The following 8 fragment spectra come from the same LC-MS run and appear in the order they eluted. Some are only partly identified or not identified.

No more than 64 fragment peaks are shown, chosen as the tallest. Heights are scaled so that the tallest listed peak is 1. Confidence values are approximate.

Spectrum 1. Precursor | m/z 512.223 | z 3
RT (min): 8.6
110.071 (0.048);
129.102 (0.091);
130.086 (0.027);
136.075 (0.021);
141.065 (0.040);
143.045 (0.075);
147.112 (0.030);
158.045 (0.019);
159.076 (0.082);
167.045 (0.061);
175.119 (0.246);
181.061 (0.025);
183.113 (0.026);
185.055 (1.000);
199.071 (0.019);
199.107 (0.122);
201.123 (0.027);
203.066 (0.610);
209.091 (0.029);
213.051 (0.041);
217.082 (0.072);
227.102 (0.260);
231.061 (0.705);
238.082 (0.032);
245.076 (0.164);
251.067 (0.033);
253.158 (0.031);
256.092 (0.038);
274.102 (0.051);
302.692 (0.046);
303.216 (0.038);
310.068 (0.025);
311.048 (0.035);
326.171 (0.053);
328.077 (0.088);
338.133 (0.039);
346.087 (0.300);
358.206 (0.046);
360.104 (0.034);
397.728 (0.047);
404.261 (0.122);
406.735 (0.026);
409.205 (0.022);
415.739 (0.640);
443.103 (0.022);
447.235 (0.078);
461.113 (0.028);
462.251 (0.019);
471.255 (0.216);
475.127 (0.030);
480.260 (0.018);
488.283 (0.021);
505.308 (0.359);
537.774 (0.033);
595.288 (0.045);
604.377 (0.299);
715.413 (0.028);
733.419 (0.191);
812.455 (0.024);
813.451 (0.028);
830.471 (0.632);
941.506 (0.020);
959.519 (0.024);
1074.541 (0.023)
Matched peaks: 175.12: y1; 303.22: y2; 404.26: y3; 505.31: y4; 253.16: y4++; 604.38: y5; 302.69: y5++; 733.42: y6; 830.47: y7; 415.74: y7++; 959.52: y8; 480.26: y8++; 1074.54: y9; 537.77: y9++; 595.29: y10++; 231.06: b2; 346.09: b3; 461.11: b4; 488.28: y4-NH3; 715.41: y6-H2O; 358.21: y6-H2O++; 812.46: y7-H2O; 813.45: y7-NH3; 406.74: y7-H2O++; 941.51: y8-H2O; 471.26: y8-H2O++; 213.05: b2-H2O; 328.08: b3-H2O; 443.10: b4-H2O; 203.07: a2; 183.11: VT-H2O internal; 199.11: EP-CO internal; 201.12: VT internal; 209.09: EP-H2O internal; 217.08: DE-CO internal; 227.10: EP internal; 245.08: DE internal; 326.17: PEV internal; 360.10: DDE internal; 475.13: DDDE internal
Leading candidate: DDDDDEPEVTTKR
Reliability: 0.99
Explained intensity: 75%
Termini: one end was not made by the enzyme
Stretches of unproven order: none

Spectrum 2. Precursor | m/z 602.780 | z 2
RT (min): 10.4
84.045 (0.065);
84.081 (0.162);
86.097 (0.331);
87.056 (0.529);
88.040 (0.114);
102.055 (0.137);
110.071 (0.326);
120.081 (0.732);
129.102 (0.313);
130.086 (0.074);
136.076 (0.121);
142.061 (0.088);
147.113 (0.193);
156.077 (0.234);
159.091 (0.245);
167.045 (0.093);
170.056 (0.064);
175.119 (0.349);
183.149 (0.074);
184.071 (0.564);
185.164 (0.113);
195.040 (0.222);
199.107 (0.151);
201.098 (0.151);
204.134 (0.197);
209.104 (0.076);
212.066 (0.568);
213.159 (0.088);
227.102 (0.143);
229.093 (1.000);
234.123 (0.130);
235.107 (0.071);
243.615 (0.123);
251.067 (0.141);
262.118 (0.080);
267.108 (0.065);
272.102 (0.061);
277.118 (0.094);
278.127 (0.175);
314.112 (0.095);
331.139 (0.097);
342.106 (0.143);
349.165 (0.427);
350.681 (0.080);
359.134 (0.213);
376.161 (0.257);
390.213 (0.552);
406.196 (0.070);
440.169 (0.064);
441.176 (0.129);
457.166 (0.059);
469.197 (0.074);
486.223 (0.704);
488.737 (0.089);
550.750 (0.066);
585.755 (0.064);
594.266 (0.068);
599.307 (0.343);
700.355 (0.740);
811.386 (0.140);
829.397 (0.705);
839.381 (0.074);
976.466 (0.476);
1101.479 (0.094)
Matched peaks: 175.12: y1; 278.13: y2; 349.17: y3; 486.22: y4; 599.31: y5; 700.36: y6; 350.68: y6++; 829.40: y7; 976.47: y8; 488.74: y8++; 229.09: b2; 376.16: b3; 469.20: y4-NH3; 811.39: y7-H2O; 406.20: y7-H2O++; 212.07: b2-NH3; 359.13: b3-NH3; 87.06: a1; 201.10: a2; 594.27: prec-NH3++; 209.10: HA internal; 234.12: NF-CO internal; 262.12: NF internal; 277.12: FE internal; 84.05: imm E-H2O; 86.10: imm L/I; 102.06: imm E; 110.07: imm H; 120.08: imm F
Leading candidate: NNFETLHACR
Reliability: 0.99
Explained intensity: 64%
Stretches of unproven order: none

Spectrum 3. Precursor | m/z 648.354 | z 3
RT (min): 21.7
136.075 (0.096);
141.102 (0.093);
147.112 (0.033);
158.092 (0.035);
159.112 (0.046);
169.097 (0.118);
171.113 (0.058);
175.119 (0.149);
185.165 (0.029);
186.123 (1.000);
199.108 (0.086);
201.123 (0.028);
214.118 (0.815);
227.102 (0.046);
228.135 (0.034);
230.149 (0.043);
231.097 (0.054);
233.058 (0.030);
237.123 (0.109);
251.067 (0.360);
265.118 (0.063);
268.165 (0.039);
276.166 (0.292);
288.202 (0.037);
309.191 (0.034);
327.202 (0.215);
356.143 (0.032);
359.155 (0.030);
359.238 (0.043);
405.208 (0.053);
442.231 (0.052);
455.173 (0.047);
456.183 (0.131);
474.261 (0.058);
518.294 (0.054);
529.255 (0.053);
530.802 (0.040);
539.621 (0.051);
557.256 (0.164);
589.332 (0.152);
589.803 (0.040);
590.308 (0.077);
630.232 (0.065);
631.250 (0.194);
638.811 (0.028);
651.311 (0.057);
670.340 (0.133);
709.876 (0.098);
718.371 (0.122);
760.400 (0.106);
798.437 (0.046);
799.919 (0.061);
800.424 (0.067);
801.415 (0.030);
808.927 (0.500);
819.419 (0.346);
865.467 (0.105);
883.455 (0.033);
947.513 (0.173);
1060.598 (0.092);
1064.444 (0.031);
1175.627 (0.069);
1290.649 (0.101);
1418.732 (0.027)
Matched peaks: 175.12: y1; 276.17: y2; 518.29: y4; 589.33: y5; 718.37: y6; 819.42: y7; 947.51: y8; 474.26: y8++; 1060.60: y9; 530.80: y9++; 1175.63: y10; 1290.65: y11; 760.40: y13++; 808.93: y14++; 539.62: y14+++; 865.47: y15++; 214.12: b2; 327.20: b3; 883.46: b8; 442.23: b8++; 158.09: y1-NH3; 801.42: y7-H2O; 799.92: y14-H2O++; 309.19: b3-H2O; 186.12: a2; 171.11: AV internal; 230.15: SK[Methyl] internal; 231.10: TE internal; 557.26: PSK[Methyl]DD internal; 670.34: PSK[Methyl]DDI internal; 800.42: y14-H2O++ iso1
Leading candidate: NVIPSK[Methyl]DDIKTEAVE[Methyl]TR
Reliability: 0.45
Next best: NVIPSKD[Methyl]DIKTEAVE[Methyl]TR, probability 0.10; something unlisted, probability 0.45
Positional isomers that this scan does not fully resolve.

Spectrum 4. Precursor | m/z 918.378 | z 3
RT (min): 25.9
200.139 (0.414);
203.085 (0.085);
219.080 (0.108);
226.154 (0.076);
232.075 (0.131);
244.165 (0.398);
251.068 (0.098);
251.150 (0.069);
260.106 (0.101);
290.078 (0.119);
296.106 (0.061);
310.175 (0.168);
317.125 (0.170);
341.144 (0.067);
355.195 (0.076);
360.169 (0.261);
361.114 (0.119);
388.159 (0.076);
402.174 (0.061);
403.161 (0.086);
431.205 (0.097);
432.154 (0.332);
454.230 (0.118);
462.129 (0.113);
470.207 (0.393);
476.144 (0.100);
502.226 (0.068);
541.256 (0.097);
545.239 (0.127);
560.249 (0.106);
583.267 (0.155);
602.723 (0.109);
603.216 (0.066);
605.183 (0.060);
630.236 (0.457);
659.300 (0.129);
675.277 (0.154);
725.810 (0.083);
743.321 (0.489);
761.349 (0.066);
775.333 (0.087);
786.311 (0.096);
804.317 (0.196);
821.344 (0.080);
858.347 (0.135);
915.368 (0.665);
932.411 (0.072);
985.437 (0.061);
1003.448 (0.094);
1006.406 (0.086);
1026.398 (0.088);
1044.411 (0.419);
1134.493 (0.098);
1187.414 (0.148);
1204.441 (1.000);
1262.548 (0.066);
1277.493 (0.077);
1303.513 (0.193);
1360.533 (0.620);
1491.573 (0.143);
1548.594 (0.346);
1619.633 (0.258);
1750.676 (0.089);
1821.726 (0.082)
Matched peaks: none made
Leading candidate: none found

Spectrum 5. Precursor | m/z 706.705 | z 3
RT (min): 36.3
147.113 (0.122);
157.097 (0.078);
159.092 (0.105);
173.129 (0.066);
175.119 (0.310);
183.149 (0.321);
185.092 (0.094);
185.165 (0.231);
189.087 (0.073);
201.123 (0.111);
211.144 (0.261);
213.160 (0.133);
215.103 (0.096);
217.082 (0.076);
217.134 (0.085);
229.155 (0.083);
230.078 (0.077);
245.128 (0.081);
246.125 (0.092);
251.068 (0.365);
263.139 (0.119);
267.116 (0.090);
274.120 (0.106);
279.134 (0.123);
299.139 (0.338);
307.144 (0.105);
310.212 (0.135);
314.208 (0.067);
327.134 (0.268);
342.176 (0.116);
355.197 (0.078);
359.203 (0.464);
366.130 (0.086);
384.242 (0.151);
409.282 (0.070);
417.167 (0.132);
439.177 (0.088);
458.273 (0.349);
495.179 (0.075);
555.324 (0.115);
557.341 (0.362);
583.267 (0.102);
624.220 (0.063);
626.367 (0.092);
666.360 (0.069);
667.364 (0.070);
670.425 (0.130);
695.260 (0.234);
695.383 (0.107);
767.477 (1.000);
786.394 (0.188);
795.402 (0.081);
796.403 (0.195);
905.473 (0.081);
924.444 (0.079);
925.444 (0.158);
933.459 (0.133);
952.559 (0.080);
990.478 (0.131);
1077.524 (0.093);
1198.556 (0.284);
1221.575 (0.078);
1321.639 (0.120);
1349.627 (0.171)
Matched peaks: 175.12: y1; 359.20: y3; 458.27: y4; 557.34: y5; 670.43: y6; 767.48: y7; 384.24: y7++; 952.56: y9; 555.32: b5; 626.37: b6; 786.39: b7; 933.46: b8; 990.48: b9; 1077.52: b10; 1221.58: b12; 1349.63: b13; 245.13: y2-NH3; 342.18: y3-NH3; 1321.64: a13; 157.10: GV internal; 183.15: PL-CO internal; 185.09: PS internal; 185.17: LV-CO internal; 211.14: PL internal; 213.16: LV internal; 310.21: PLV internal; 409.28: PLVV internal
Leading candidate: IRGVEAC[Carbamidomethyl]FGSSGQPLVVPSR via the M+2 peak
Reliability: 0.99
Explained intensity: 55%
Stretches of unproven order: I1-E5, P18-S19

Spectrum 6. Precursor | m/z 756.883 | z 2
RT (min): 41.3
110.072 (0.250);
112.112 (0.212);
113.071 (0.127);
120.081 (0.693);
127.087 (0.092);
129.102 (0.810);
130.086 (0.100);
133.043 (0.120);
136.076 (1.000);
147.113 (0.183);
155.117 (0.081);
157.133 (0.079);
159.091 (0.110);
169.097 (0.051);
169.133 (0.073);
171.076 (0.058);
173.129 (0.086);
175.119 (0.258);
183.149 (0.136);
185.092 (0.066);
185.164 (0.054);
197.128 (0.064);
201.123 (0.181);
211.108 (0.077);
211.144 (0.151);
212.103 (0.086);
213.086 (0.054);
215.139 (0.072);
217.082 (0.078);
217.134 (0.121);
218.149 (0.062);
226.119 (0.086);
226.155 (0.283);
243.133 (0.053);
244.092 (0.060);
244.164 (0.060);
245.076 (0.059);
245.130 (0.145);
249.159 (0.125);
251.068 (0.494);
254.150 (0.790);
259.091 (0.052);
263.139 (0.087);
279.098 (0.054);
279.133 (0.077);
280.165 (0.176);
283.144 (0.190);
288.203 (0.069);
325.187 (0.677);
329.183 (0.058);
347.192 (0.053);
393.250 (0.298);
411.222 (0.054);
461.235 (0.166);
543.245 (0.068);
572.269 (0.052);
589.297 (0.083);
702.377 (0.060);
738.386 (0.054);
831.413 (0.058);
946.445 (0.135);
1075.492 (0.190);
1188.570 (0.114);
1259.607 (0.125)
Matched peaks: 147.11: y1; 218.15: y2; 347.19: y3; 461.24: y4; 589.30: y5; 702.38: y6; 831.41: y7; 946.45: y8; 1075.49: y9; 1188.57: y10; 1259.61: y11; 254.15: b2; 325.19: b3; 129.10: y1-H2O; 130.09: y1-NH3; 201.12: y2-NH3; 329.18: y3-H2O; 572.27: y5-NH3; 112.11: a1; 226.16: a2
Leading candidate: [Delta:H(2)C(2)]-INALEDELQNEAK
Reliability: 0.85
Next best: something unlisted, probability 0.15
Explained intensity: 41%
Stretches of unproven order: I1-N2

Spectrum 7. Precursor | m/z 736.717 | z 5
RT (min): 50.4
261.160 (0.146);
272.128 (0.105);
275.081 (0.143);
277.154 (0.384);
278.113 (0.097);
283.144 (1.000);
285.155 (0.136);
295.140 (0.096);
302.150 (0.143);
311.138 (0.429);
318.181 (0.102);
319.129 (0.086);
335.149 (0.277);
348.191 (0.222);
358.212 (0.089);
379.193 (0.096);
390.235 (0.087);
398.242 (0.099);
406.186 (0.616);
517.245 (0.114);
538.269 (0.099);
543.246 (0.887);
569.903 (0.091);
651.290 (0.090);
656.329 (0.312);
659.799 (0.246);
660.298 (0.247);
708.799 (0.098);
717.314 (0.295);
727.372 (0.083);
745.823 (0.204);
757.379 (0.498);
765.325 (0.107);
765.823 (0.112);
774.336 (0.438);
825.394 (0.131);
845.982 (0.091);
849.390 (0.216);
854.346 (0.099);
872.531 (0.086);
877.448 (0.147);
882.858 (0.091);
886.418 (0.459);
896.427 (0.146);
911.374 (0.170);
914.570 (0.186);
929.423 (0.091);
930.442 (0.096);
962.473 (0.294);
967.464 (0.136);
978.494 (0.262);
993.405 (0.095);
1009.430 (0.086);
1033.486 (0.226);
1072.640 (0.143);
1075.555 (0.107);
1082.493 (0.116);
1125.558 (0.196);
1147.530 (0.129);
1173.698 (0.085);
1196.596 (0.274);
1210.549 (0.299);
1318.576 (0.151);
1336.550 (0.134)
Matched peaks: 335.15: y2; 406.19: y3; 543.25: y4; 272.13: y4++; 656.33: y5; 757.38: y6; 379.19: y6++; 886.42: y7; 1033.49: y8; 517.25: y8++; 1147.53: y9; 659.80: y11++; 745.82: y13++; 774.34: y14++; 854.35: y15++; 569.90: y15+++; 882.86: y16++; 911.37: y17++; 311.14: b2; 1336.55: b11; 651.29: y11-NH3++; 765.33: y14-H2O++; 765.82: y14-NH3++; 708.80: b12-NH3++; 283.14: a2; 261.16: FI internal; 275.08: GGC[Carbamidomethyl] internal; 277.15: IY internal; 278.11: YGG internal; 358.21: PFI internal; 660.30: y11++ iso1
Leading candidate: FYFDSETGKC[Carbamidomethyl]TPFIYGGC[Carbamidomethyl]GGN[Deamidated]GNNFETLHAC[Carbamidomethyl]R via the M+2 peak
Reliability: 0.90
Explained intensity: 63%
Stretches of unproven order: F1-Y2, F3-T11, P12-Y15, G20-N21, G22-N23, C31-R32

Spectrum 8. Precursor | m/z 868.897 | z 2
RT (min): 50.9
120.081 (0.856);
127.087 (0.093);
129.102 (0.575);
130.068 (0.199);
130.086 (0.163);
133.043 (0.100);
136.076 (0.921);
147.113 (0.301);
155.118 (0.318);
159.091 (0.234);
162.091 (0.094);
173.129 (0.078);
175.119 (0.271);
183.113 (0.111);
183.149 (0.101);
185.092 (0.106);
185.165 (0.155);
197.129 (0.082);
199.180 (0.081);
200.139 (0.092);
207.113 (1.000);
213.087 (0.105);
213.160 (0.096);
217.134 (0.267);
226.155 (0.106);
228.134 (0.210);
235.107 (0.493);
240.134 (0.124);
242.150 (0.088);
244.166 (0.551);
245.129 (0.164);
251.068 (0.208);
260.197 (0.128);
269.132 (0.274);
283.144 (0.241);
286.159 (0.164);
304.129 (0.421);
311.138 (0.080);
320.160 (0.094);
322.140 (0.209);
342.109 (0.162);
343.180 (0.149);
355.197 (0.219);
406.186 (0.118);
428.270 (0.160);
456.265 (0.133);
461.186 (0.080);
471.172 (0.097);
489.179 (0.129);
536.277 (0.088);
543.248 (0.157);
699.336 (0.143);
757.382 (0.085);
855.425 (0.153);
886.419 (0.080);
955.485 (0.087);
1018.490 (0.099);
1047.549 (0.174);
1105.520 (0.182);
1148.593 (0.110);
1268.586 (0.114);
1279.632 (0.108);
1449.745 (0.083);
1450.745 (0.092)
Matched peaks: none made
Leading candidate: no reliable match

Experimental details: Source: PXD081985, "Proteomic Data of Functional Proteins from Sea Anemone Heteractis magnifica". Proteins of the sea anemone Heteractis magnifica tentacle and column were profiled by integrating transcriptome and shotgun proteomics to catalogue venom and functional protein families. This deposit holds tissue proteome runs; the tissues were compared descriptively. The proteins were cleaved with trypsin. Instrument: Q Exactive; fragmentation: HCD.